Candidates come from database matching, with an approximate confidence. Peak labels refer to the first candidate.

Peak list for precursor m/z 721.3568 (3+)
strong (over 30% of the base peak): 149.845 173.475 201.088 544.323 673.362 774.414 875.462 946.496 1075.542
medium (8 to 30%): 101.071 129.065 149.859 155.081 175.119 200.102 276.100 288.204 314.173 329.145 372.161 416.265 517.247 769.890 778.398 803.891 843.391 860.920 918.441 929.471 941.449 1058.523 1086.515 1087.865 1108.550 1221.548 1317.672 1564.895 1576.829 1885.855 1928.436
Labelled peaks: {"175.119": "y1", "288.204": "y2", "416.265": "y3", "544.323": "y4", "673.362": "y5", "774.414": "y6", "875.462": "y7", "946.496": "y8", "1075.542": "y9", "1317.672": "y10", "860.920": "y13(2+)", "129.065": "b2", "200.102": "b3", "329.145": "b4", "929.471": "y8-17", "1058.523": "y9-17", "778.398": "y12-18(2+)", "101.071": "a2", "201.088": "int AE", "276.100": "int M[Oxidation]Q", "314.173": "int AEL", "517.247": "int LM[Oxidation]QQ"}
Proposed peptide: GAAELM[Oxidation]QQK[GG]EATTEQQLR
Estimated confidence: 99%
Could also be: nothing close
Elemental formula: C87H148N28O34S; Mass error: +2.4 ppm; Cleavages seen: 14 of 17; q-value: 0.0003; From protein: Betaine--homocysteine S-methyltransferase 1 (Bhmt, O35490); Location: 378-395; Protein's organism: Mus musculus; Observed mass: 2161.049 Da; Residues the ladder does not order: G1-A2, M6-Q8

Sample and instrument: The sample was sourced from Mus musculus. Experimental condition: material: liver tissue; health: hepatocellular carcinoma. Proteins were digested with trypsin. Spectra were acquired by HCD fragmentation; the instrument was Orbitrap Fusion.